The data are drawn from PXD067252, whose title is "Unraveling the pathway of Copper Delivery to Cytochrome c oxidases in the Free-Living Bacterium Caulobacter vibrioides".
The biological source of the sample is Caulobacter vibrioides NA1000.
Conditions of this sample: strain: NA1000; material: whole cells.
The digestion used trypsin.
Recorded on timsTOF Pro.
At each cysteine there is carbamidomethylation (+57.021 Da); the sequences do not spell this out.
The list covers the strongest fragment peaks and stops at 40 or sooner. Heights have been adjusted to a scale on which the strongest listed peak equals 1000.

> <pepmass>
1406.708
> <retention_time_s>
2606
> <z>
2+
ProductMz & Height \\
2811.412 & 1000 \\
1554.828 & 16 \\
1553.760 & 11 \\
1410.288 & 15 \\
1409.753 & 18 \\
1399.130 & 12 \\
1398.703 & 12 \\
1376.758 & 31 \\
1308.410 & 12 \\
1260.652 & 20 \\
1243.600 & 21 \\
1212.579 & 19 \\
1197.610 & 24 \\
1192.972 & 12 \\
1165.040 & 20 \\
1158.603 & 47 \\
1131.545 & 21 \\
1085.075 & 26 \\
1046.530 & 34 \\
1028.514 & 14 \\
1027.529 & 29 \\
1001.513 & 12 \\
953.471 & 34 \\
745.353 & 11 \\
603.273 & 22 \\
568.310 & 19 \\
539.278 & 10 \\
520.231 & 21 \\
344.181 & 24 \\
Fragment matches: 745.353 y8+; 1553.760 y16+; 603.273 b5+; 1158.603 b10+; 1027.529 b9-H2O+; 1028.514 b9-NH3+; 1409.753 b13-H2O+
Candidates, best first:
1. YNPDIEITVITPAQVDQAVNGGAGVDR | 60%
Observed mass: 2811.401 Da